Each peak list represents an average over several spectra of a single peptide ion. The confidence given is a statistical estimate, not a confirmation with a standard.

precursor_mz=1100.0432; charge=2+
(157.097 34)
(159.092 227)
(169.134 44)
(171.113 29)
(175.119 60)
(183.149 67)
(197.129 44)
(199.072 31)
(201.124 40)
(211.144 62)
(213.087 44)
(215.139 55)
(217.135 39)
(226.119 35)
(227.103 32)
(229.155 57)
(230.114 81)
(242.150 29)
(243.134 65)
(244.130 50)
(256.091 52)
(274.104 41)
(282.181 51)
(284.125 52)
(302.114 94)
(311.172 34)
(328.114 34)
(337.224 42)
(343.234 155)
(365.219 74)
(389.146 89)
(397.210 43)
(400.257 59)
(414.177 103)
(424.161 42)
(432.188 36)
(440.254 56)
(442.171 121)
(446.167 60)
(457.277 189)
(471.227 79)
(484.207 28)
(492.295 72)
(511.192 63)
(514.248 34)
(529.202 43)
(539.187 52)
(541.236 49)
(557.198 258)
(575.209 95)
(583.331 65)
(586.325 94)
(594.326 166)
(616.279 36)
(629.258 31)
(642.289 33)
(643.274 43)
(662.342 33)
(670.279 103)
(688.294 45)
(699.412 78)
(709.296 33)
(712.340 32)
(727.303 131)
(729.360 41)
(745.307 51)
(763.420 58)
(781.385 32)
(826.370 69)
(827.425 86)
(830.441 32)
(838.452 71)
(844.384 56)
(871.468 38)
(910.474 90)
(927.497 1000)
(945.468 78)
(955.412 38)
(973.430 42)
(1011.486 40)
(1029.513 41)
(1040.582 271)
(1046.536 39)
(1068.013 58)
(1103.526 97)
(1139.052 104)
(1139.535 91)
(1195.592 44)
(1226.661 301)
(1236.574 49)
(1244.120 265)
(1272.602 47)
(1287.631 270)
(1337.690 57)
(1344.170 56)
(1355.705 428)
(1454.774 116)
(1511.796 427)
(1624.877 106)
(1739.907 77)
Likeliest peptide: EGSWDLGVEWLPMLENPVK
Probability correct: 99%
Modified residues: none; Theoretical neutral mass: 2198.0718 Da; Matched intensity: 61%
Peak assignments: int GV 157.097, W immonium 159.092, int PV-28 169.134, int LG 171.113, int LP-28 183.149, int PV 197.129, int LP 211.144, int LE-28 215.139, y2-17 229.155, int LE 243.134, b3-18 256.091, b3 274.104, int WD 302.114, int NPV 311.172, y3 343.234, int SWD 389.146, y4-17 440.254, b4-18 442.171, int GSWD 446.167, y4 457.277, int PMLE 471.227, b5-18 557.198, b5 575.209, y5 586.325, b6-18 670.279, b6 688.294, b7-18 727.303, b8-18 826.370, y7 830.441, b8 844.384, y8-17 910.474, y8 927.497, b9-18 955.412, b9 973.430, y9 1040.582, y10 1226.661, b11 1272.602, y11-18 1337.690, y11 1355.705, y12 1454.774, y13 1511.796, y14 1624.877, y15 1739.907

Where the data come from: The sample was taken from Escherichia coli. The peptide ions were fragmented by HCD.